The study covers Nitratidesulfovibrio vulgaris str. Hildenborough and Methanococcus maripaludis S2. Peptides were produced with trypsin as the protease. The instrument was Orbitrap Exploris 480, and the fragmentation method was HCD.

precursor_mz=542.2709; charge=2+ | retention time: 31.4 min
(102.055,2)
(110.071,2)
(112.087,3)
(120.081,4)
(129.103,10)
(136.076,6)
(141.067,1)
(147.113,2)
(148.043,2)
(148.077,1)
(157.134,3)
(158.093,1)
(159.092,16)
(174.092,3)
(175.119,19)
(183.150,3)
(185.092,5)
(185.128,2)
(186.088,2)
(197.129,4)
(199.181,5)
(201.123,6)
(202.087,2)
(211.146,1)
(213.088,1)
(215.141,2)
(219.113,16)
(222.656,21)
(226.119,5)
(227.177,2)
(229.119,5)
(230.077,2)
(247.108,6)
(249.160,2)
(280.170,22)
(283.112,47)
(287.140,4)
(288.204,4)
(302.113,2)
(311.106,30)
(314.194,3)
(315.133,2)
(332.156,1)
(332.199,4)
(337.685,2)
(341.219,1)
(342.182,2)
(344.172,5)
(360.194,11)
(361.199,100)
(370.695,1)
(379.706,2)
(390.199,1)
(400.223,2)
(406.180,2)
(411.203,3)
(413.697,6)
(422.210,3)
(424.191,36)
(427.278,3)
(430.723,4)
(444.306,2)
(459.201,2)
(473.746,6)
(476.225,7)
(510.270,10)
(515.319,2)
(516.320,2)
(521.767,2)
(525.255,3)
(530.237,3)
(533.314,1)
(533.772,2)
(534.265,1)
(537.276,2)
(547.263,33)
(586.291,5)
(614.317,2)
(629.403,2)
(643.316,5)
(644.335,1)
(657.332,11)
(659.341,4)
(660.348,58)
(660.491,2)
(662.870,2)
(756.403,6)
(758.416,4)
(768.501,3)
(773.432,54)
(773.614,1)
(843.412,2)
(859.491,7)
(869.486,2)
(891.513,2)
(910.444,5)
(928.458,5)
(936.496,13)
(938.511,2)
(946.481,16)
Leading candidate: M(+15.99)YLIADWR
How sure: very high
Molecular formula: C50H74N12O13S | Theoretical neutral mass: 1082.5219 Da | Precursor mass error: +4.9 ppm | Intensity explained: 64% | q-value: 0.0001
Explained peaks:
361.199: y2
660.348: y5
773.432: y6
283.112: a2
424.191: b3
547.263: y4
311.106: b2
175.119: y1
159.092: immonium W
936.496: y7
360.194: b3-CH4SO
510.270: precursor-CH4SO++
476.225: y3
756.403: y6-NH3
136.076: immonium Y
247.108: b2-CH4SO
199.181: int(LI-CO)
344.172: y2-NH3
643.316: y5-NH3
659.341: b6-CH4SO
112.087: immonium R-NH3
530.237: y4-NH3
157.134: int(IA-CO)
227.177: int(LI)
302.113: int(DW)
406.180: b3-H2O
459.201: y3-NH3
537.276: b4
185.128: int(IA)
158.093: y1-NH3